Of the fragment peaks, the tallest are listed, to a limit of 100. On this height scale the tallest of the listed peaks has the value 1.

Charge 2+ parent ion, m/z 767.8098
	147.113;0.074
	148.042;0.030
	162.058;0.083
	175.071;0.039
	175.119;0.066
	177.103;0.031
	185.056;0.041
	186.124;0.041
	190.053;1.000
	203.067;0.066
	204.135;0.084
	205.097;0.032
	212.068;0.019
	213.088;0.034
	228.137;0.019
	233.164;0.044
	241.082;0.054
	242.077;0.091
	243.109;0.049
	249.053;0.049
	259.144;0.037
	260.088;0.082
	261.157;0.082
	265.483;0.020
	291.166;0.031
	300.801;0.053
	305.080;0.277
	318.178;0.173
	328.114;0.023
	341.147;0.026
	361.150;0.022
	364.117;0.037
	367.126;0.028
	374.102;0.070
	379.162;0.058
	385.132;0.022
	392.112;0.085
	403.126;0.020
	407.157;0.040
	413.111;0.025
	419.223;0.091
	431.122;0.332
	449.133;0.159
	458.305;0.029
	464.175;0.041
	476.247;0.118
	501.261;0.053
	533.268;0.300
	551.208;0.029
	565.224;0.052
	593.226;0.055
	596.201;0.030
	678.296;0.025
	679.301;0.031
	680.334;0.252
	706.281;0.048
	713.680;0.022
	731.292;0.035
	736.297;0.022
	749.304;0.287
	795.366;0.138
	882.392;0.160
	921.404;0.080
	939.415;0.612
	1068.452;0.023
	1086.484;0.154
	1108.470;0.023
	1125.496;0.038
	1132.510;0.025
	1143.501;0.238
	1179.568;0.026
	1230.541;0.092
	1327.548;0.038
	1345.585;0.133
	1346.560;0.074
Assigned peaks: 147.113 [y1], 162.058 [a1], 175.071 [internal DS-CO], 177.103 [internal GF-CO], 185.056 [internal DS-H2O], 186.124 [y2-H2O], 190.053 [b1], 203.067 [internal DS], 204.135 [y2], 205.097 [internal GF], 241.082 [b2-CH4SO], 242.077 [internal DSG-H2O], 260.088 [internal DSG], 261.157 [y3], 305.080 [b2], 318.178 [y4], 328.114 [b3-CH4SO], 364.117 [a3], 374.102 [b3-H2O], 385.132 [b4-CH4SO], 392.112 [b3], 407.157 [internal DSGF], 419.223 [y5], 431.122 [b4-H2O], 449.133 [b4], 476.247 [y6], 533.268 [y7], 596.201 [b5], 680.334 [y8], 795.366 [y9], 882.392 [y10], 921.404 [y11-H2O], 939.415 [y11], 1086.484 [y12], 1125.496 [y13-H2O], 1143.501 [y13], 1230.541 [y14], 1327.548 [y15-H2O]
Top hit: [+42.0106]-M[+15.9949]DSGFGSDFGGTGGGK
Est. probability: 99%
Calculated mass: 1533.6042 Da; Precursor mass error: +0.6 ppm; Matched intensity: 76%; Protein's organism: Rattus norvegicus; Residues the ladder does not order: none

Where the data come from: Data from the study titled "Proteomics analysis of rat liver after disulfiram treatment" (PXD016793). Sample from Rattus norvegicus. Sample details: strain: Sprague-Dawley; material: liver; treatment: disulfiram; dose: 100 mg/kg body weight; medium: standard diet; time: 12 weeks. Proteins were digested with trypsin. Instrument used: Q Exactive. Fragmentation used: HCD.